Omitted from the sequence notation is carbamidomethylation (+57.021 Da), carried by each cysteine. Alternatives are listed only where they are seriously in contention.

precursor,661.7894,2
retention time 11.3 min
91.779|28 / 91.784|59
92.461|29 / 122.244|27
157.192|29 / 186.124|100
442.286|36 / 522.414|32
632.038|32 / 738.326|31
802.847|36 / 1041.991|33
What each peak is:
ion	m/z
b2	186.12
Putative peptide: KGSLDSDNDDEK
Certainty: 60%
Alternative assignments: none found

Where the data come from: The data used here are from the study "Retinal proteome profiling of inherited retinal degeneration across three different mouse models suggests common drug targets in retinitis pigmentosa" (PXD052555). Sample organism: Mus musculus. The sample: material: retina; genotype: wild type; health: healthy; time: postnatal day 38; setting: dark rearing to postnatal day 28, then cyclic light rearing for 9 days; sex: male. Digestion enzyme: trypsin. Run on Q Exactive, fragmented with HCD.